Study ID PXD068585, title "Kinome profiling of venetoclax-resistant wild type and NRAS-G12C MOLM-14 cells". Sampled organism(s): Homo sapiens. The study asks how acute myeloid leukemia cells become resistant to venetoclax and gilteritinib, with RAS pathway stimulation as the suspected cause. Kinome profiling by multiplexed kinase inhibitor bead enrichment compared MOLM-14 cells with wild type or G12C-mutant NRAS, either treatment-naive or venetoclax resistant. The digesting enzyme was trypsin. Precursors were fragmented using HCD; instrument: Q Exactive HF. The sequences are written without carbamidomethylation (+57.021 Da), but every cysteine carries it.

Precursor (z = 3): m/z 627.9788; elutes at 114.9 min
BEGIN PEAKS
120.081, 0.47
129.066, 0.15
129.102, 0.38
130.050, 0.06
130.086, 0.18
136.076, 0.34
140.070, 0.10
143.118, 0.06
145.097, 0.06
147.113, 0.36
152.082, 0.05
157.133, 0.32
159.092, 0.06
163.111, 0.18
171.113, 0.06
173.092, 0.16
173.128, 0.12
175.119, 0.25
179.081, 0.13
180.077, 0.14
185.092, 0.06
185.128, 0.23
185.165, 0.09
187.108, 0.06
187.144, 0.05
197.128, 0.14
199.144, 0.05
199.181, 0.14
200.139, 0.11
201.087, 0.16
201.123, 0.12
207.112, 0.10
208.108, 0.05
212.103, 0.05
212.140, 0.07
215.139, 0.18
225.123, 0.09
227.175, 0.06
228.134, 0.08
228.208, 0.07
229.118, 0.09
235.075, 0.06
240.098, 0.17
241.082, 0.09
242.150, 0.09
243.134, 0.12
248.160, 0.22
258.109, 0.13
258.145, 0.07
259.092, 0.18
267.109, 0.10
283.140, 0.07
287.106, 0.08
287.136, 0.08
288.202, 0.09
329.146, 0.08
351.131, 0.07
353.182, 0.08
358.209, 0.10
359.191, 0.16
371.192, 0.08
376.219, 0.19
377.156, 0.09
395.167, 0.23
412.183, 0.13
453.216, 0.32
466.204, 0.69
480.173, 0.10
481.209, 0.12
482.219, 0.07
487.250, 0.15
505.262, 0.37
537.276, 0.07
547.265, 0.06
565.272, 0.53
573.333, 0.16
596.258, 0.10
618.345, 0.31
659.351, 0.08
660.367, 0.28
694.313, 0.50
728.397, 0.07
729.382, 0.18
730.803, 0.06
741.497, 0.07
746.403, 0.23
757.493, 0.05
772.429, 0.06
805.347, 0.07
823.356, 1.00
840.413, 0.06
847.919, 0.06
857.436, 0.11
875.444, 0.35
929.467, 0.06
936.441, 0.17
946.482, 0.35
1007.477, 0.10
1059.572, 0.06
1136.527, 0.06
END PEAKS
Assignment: [+42.0106]-HSQAVEELAEQLEQTK (confidence 0.80); another sequence or form (confidence 0.20)
Observed mass: 1880.915 Da
Labelled peaks: 129.102 -> y1-H2O, 130.086 -> y1-NH3, 143.118 -> internal AV-CO, 147.113 -> y1, 152.082 -> a1, 157.133 -> internal LA-CO, 171.113 -> internal AV, 173.092 -> internal AE-CO, 180.077 -> b1, 185.128 -> internal LA, 201.087 -> internal AE, 201.123 -> internal VE-CO, 215.139 -> internal EL-CO, 225.123 -> internal EL-H2O, 229.118 -> internal VE, 240.098 -> internal EQ-H2O, 241.082 -> internal EE-H2O, 242.150 -> internal QL, 243.134 -> internal EL, 248.160 -> y2, 258.109 -> internal EQ, 259.092 -> internal EE, 267.109 -> b2, 283.140 -> b5++, 287.136 -> internal SQA, 329.146 -> internal AEQ, 353.182 -> internal EQL-H2O, 358.209 -> y3-H2O, 359.191 -> y3-NH3, 371.192 -> internal EQL, 376.219 -> y3, 377.156 -> b3-H2O, 395.167 -> b3, 412.183 -> b7++, 466.204 -> b4, 487.250 -> y4-H2O, 505.262 -> y4, 537.276 -> a5, 547.265 -> b5-H2O, 565.272 -> b5, 618.345 -> y5, 694.313 -> b6, 728.397 -> y6-H2O, 729.382 -> y6-NH3, 746.403 -> y6, 805.347 -> b7-H2O, 823.356 -> b7, 857.436 -> y7-H2O, 875.444 -> y7, 936.441 -> b8, 946.482 -> y8, 1007.477 -> b9, 1059.572 -> y9, 1136.527 -> b10